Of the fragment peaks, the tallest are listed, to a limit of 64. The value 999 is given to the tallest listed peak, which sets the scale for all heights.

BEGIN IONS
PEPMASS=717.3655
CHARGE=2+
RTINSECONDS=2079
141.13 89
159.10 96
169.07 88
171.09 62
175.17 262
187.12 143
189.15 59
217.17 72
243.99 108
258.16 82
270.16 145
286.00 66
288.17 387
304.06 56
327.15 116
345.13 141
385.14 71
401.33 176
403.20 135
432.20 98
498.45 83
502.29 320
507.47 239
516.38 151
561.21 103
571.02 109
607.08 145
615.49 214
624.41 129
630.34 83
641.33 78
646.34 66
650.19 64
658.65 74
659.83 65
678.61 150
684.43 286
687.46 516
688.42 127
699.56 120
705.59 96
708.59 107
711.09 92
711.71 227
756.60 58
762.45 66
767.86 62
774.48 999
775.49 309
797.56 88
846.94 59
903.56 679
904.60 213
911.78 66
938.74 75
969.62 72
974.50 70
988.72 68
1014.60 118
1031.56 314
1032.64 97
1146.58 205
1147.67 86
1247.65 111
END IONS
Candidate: VSTDQESGQTILR [confident, 99%]
Elemental formula: C58H100N18O24; Monoisotopic mass: 1432.7158 Da; Intensity explained: 66%; Bond coverage: 9 of 12; Protein match: Elongation factor G (fusA, A9W4P8); Residues: 439-451; Taxon: Methylorubrum extorquens; Precursor neutral mass: 1432.716 Da
Peak assignments: a2 at 159.10, b2-H2O at 169.07, y1 at 175.17, b2 at 187.12, b3-H2O or y2-H2O at 270.16, y2 or b3 at 288.17, b4-H2O at 385.14, y3 at 401.33, b4 at 403.20, y4 at 502.29, y9-H2O(2+) at 507.47, y9(2+) at 516.38, y11-H2O(2+) at 615.49, y11(2+) at 624.41, y5 at 630.34, y6 at 687.46, y6 iso1 at 688.42, p-H2O(2+) at 708.59, y7-H2O at 756.60, y7 at 774.48, y7 iso1 at 775.49, y8 at 903.56, y8 iso1 at 904.60, y9-NH3 at 1014.60, y9 at 1031.56, y9 iso1 at 1032.64, y10 or b11 at 1146.58, y11 at 1247.65

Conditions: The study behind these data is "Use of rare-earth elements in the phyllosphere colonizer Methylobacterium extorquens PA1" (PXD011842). Organism of origin: Methylorubrum extorquens PA1. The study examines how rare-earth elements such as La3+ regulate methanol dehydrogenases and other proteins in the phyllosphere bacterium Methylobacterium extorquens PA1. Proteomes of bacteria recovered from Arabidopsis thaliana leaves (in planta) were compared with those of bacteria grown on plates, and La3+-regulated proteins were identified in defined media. Sample conditions: strain: PA1; material: bacterial cells. Digestion was done with trypsin. Setup: Orbitrap Fusion, HCD. MS2 resolution: low (0.5 m/z tolerance).